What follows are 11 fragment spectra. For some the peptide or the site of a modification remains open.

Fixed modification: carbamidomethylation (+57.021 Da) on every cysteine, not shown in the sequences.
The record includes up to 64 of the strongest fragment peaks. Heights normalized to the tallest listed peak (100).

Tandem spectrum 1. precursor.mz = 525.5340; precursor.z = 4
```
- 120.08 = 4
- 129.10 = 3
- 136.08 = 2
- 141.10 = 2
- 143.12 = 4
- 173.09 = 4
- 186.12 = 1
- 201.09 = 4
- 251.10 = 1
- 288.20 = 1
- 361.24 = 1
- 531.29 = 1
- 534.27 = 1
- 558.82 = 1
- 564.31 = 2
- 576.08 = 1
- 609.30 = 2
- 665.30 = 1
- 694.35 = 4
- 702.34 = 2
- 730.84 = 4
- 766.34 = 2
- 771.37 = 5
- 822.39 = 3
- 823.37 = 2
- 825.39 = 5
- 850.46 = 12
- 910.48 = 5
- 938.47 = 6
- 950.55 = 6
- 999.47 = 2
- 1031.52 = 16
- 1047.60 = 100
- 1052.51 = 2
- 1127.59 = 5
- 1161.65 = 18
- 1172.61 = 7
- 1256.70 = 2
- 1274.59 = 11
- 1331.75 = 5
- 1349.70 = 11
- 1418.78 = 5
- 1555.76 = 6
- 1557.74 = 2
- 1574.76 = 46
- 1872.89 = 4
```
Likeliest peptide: GKYGQFSGLNPGGRPITPPR
ID confidence: 90%
Modified residues: none | Elemental formula: C94H147N29O26 | Monoisotopic mass: 2098.1072 Da | Source protein: Serine/threonine-protein phosphatase PP1-alpha catalytic subunit (Ppp1ca, P62137)
Peak assignments:
- Imm-F, 120.08
- Imm-Y, 136.08
- b(2), 186.12
- b(5), 534.27
- b(8), 825.39
- a(9), 910.48
- b(9), 938.47
- y(9), 950.55
- y(10), 1047.60
- b(10), 1052.51
- y(11), 1161.65
- y(13), 1331.75
- y(14), 1418.78

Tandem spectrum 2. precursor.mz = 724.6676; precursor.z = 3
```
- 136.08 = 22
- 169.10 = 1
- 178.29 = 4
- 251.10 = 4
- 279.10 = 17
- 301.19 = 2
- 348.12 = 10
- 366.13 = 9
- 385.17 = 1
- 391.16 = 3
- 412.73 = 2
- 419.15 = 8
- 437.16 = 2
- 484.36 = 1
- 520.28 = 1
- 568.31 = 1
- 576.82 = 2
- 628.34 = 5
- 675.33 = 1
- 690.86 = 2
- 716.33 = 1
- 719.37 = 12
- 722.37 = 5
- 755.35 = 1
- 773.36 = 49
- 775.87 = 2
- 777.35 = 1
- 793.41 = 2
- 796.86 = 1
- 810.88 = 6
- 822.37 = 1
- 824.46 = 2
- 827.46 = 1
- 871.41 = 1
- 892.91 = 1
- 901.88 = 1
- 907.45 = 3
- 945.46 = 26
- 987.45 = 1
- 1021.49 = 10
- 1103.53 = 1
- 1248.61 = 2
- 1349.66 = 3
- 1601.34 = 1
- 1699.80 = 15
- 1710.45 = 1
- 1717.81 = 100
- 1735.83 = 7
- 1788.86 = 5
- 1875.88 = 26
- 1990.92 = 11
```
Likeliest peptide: EKTKCM[Oxidation]INQYSNYYWK
ID confidence: 60%
Could also be: other (40%)
Peak assignments:
- Imm-Y, 136.08
- y(5), 773.36
- b(7), 907.45
- b(8), 1021.49

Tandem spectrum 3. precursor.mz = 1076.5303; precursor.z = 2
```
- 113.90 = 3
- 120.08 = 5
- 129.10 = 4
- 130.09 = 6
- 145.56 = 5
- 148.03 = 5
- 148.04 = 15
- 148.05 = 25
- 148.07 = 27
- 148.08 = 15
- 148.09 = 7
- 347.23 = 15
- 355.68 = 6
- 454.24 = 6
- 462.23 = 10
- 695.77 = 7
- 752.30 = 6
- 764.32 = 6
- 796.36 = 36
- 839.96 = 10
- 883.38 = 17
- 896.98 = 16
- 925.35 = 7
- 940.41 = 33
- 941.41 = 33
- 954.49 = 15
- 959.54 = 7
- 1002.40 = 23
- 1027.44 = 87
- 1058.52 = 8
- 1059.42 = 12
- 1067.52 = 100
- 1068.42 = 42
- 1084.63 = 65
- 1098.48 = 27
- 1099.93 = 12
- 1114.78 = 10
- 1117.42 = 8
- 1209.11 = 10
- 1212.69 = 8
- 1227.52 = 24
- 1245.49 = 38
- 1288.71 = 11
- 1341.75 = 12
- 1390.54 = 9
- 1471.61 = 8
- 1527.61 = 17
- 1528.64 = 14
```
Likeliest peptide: EDDGGHSLEQPGQQTLISLK
ID confidence: 90%
Modified residues: none | Elemental formula: C90H146N26O35 | Monoisotopic mass: 2151.0444 Da | Source protein: Lymphocyte-specific protein 1 (Lsp1, P19973)
Peak assignments:
- y(1)-H2O, 129.10
- y(1)-NH3, 130.09
- y(3), 347.23
- y(15)++, 839.96
- y(17)++, 896.98
- y(18)++, 954.49
- precursor-H2O++, 1067.52
- b(10), 1068.42
- y(10), 1084.63
- y(11), 1212.69
- y(12), 1341.75

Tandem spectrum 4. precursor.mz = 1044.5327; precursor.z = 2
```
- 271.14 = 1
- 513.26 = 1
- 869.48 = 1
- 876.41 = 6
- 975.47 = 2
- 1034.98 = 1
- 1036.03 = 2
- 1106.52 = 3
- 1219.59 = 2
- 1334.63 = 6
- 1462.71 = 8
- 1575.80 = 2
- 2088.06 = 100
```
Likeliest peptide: VGNIEIKDLMVGDEASELR
ID confidence: 90%
Modified residues: none | Elemental formula: C88H150N24O32S | Monoisotopic mass: 2087.0569 Da
Peak assignments:
- b(3), 271.14
- b(5), 513.26
- b(8), 869.48
- y(8), 876.41
- y(9), 975.47
- precursor-NH3++, 1036.03
- y(10), 1106.52
- y(11), 1219.59
- y(12), 1334.63
- y(13), 1462.71
- y(14), 1575.80
- precursor, 2088.06

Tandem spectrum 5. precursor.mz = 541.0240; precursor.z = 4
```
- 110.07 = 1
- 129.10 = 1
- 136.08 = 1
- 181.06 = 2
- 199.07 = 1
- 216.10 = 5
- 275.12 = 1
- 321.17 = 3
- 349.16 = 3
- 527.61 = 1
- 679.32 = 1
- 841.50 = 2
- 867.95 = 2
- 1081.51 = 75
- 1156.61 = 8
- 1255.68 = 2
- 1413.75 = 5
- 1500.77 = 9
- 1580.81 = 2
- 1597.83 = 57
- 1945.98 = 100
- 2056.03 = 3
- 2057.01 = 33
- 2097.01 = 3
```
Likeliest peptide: SQGGPHPSGTVGEEIRPSVNR
ID confidence: 90%
Modified residues: none | Elemental formula: C89H145N31O32 | Monoisotopic mass: 2160.0672 Da | Source protein: GRB2-related adaptor protein 2 (Grap2, O89100)
Peak assignments:
- Imm-H, 110.07
- b(2)-NH3, 199.07
- b(2), 216.10
- internal GGPH, 349.16
- y(7), 841.50
- y(16)++, 867.95
- y(10), 1156.61
- y(11), 1255.68
- y(13), 1413.75
- y(14), 1500.77
- y(15)-NH3, 1580.81
- y(15), 1597.83
- y(19), 1945.98
- y(20)-H2O, 2056.03
- y(20)-NH3, 2057.01

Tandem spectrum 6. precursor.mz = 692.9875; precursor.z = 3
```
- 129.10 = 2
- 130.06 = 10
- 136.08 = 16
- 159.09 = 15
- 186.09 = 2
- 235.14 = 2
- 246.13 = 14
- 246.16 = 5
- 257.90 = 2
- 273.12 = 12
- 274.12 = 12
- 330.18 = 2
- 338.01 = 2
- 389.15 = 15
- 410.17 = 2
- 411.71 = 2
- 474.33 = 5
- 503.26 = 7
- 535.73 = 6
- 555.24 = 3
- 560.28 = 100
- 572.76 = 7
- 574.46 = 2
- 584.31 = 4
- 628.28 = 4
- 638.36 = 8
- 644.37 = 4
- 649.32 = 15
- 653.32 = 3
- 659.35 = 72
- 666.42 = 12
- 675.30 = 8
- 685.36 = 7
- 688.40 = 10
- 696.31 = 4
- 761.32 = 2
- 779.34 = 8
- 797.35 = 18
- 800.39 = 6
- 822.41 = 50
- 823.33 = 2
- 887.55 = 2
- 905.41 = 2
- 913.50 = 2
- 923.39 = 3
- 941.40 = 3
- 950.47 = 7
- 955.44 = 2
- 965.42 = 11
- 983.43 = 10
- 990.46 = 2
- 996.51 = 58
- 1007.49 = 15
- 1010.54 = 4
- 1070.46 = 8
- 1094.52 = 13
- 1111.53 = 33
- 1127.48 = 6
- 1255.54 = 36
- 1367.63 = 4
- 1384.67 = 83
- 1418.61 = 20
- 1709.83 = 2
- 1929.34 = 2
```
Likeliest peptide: not identified

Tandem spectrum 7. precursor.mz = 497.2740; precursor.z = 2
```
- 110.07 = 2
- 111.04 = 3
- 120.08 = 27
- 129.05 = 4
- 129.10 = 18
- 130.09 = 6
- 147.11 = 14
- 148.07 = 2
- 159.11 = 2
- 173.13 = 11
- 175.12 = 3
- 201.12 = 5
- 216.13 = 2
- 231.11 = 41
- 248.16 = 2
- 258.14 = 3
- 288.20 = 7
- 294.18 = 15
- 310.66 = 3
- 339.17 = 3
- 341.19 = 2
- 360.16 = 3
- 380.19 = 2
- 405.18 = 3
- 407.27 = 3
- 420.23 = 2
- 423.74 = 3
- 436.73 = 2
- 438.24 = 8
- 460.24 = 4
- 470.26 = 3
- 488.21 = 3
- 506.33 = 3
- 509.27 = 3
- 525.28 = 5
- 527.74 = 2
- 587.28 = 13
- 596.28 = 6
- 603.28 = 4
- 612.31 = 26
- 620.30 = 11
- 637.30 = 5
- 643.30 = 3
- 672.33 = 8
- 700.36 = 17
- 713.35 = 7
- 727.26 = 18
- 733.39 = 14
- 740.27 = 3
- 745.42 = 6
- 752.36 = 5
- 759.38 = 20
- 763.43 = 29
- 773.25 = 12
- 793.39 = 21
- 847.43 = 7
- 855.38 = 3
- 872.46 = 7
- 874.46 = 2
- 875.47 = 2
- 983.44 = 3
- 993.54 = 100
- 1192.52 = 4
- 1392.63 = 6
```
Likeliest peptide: none found

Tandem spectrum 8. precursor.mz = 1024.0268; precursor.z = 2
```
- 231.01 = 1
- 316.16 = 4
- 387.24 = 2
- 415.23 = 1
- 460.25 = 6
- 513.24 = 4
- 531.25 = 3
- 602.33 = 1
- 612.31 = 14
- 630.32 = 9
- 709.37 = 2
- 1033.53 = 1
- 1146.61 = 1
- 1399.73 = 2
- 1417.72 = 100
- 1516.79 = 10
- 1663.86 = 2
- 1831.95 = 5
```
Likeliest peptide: GGTPAFVPSSLSSQASLPTSR
ID confidence: 90%
Modified residues: none | Elemental formula: C88H143N25O31 | Monoisotopic mass: 2046.0382 Da | Source protein: PDZ and LIM domain protein 2 (Pdlim2, Q8R1G6)
Peak assignments:
- internal PAF, 316.16
- internal PAFV, 415.23
- y(4), 460.25
- b(6)-H2O, 513.24
- b(6), 531.25
- a(7), 602.33
- b(7)-H2O, 612.31
- b(7), 630.32
- y(14)++, 709.37
- y(10), 1033.53
- y(11), 1146.61
- y(14)-H2O, 1399.73
- y(14), 1417.72
- y(15), 1516.79
- y(16), 1663.86
- y(18), 1831.95

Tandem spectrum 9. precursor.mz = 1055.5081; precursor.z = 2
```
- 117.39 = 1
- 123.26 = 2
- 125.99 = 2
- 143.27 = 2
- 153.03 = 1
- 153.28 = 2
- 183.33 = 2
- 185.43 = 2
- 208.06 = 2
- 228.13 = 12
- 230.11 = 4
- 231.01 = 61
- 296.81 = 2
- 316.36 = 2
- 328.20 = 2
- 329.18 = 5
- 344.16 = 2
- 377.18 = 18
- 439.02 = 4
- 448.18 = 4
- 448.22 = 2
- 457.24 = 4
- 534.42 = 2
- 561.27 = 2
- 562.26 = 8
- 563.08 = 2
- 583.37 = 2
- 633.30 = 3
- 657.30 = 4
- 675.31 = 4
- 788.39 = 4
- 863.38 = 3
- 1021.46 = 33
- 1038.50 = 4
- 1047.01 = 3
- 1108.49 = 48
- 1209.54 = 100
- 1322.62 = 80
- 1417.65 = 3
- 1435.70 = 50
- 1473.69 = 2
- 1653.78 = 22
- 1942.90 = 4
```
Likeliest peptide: QKAEM[Oxidation]ALLVMDEEEDSKK
ID confidence: 90%
Modified residues: oxidation on M5 | Elemental formula: C87H148N22O34S2 | Monoisotopic mass: 2108.9970 Da | Source protein: ESF1 homolog (Esf1, Q3V1V3)
Peak assignments:
- b(3), 328.20
- internal KAE, 329.18
- b(4), 457.24
- b(6)-H2O, 657.30
- b(6), 675.31
- b(7), 788.39
- precursor-NH3++, 1047.01
- y(10), 1209.54
- y(11), 1322.62
- y(12), 1435.70
- y(14), 1653.78

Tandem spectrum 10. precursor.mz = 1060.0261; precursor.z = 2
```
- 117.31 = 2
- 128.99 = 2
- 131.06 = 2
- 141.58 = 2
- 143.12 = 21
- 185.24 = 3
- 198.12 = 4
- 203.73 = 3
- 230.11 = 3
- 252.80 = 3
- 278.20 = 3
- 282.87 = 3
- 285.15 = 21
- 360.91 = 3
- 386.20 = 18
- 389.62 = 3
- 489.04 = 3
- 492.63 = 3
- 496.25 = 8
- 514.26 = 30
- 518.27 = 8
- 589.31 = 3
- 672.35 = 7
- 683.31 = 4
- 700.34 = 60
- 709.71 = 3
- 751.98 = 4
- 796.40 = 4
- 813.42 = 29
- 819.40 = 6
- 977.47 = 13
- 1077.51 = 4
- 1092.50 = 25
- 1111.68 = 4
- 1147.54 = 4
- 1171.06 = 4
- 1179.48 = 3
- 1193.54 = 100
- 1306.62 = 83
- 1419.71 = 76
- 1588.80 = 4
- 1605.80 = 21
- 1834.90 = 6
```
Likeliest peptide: unidentified

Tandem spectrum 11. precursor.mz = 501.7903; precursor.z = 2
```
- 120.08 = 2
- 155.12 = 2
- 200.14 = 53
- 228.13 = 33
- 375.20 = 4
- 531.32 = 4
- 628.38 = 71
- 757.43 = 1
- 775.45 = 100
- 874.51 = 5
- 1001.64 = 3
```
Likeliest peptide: no peptide assigned

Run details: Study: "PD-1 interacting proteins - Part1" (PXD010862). The origin of the sample is Mus musculus. Protease for the digest: trypsin. MS instrument: Orbitrap Fusion Lumos. Where isotope peaks gave a fragment's charge, it was converted to its singly charged m/z.